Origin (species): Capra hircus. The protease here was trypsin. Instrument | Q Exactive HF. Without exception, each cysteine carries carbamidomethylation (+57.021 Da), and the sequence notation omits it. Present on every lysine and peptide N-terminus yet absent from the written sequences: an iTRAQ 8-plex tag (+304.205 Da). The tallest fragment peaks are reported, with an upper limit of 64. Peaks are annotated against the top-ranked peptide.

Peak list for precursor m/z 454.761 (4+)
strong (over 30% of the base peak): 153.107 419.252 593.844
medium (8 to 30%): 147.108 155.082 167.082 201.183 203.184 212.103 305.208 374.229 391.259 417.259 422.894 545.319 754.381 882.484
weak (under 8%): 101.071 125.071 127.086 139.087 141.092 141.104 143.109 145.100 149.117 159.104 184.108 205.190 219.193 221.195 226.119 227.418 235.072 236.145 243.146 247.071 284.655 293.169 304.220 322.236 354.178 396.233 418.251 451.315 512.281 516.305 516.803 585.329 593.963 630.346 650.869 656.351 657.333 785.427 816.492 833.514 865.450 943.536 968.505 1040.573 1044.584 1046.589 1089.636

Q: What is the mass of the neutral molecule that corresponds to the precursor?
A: Take the m/z, subtract 1.00728, multiply what remains by 4, and you get 1815.015 Da.

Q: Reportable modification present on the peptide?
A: No, nothing to report.

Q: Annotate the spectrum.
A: 451.315 is y1 +K; 833.514 is y4 +PER; 417.259 is y4(2+); 516.803 is y6(2+) +AQ; 1089.636 is y7 +G; 545.319 is y7(2+); 593.844 is y8(2+) +P; 396.233 is y8(3+); 650.869 is y9(2+) +N; 419.252 is b1 +N; 516.305 is b2 +P; 630.346 is b3 +N; 816.492 is y4-NH3; 585.329 is y8-NH3(2+); 391.259 is a1; 127.086 is int PG-CO; 155.082 is int PG; 184.108 is int PN-CO; 212.103 is int PN; 226.119 is int QP; 354.178 is int PGAQ; 101.071 is imm(Q)

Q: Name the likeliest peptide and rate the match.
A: NPNPGAQPERK
Reliability: confident, 99%